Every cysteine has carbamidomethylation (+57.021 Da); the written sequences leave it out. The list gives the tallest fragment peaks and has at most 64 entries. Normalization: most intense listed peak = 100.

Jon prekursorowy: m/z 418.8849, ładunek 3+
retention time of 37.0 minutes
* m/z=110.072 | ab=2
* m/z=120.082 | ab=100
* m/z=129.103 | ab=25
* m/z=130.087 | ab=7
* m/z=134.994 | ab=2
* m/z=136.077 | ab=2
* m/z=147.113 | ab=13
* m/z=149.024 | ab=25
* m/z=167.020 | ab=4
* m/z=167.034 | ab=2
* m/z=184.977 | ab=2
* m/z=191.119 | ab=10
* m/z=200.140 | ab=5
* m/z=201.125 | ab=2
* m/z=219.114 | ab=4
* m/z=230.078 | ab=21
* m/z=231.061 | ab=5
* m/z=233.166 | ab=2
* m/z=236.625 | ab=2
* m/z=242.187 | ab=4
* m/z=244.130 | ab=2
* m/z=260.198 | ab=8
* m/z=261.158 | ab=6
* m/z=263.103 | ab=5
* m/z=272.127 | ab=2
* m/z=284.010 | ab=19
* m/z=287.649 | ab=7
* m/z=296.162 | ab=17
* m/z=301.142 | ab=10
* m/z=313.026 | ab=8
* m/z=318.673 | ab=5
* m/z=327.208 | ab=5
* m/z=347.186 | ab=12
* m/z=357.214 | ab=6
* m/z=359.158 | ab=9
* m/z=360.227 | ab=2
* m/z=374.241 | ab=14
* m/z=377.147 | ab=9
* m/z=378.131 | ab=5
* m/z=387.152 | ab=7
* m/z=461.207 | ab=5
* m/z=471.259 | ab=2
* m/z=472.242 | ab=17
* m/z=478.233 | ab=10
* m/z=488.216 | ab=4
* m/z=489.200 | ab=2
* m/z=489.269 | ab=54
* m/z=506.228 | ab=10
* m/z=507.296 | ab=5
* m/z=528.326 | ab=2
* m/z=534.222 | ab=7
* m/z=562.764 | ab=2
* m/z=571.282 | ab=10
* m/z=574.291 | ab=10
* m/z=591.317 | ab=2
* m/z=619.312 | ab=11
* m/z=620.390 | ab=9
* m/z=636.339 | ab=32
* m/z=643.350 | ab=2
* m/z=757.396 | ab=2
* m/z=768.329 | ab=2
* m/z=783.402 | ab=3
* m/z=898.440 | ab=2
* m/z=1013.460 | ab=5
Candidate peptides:
1) IKDDFFDNIK | 0.99
Modifications: none
Chemical formula: C58H87N13O18
Mass error: +2.9 ppm
Backbone bonds with an ion: 9 of 9
Protein: snRNA-activating protein complex subunit 1 (SNAPC1, Q16533)
Residues: 208-217
Species: Homo sapiens
Stretches of unproven order: none
Labelled peaks: immonium F = 120.082, y1-H2O = 129.103, y1-NH3 = 130.087, y1 = 147.113, int. DN = 230.078, int. DD = 231.061, b4 2+ = 236.625, b2 = 242.187, int. KD = 244.130, y2 = 260.198, int. DF = 263.103, y5 2+ = 318.673, b3 = 357.214, int. KDD = 359.158, y3 = 374.241, int. FDN = 377.147, int. DDF = 378.131, y4-H2O = 471.259, b4 = 472.242, y4 = 489.269, int. KDDF = 506.228, y9-NH3 2+ = 562.764, y9 2+ = 571.282, a5 = 591.317, b5 = 619.312, y5 = 636.339, y6 = 783.402, y7 = 898.440, y8 = 1013.460

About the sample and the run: The sample derives from Homo sapiens. Precursor fragmentation: HCD.